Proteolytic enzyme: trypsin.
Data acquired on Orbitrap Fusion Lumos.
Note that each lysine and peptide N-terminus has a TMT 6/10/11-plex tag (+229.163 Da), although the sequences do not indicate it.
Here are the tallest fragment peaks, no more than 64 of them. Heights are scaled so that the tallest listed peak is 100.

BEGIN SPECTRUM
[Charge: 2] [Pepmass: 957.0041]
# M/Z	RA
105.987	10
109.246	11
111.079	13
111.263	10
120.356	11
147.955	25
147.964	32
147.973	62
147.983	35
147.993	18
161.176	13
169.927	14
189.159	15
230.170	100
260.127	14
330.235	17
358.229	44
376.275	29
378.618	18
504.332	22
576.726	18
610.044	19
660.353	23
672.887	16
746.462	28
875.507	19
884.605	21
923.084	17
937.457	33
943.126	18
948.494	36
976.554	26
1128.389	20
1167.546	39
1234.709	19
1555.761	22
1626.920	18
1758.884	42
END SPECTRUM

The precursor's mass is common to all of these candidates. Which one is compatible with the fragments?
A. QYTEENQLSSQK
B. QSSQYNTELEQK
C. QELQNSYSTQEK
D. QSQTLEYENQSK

(B)

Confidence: near certain, 99%
Ion assignments: intact tag = 230.170, b(1)+ = 358.229, b(8)+ = 1167.546, p-NH3++ = 948.494, b(6)+ = 937.457, y(1)+ = 376.275, y(4)+ = 746.462, y(6)+ = 976.554, b(4)+ = 660.353, y(11)+ = 1555.761, y(2)+ = 504.332, y(5)+ = 875.507, a(1)+ = 330.235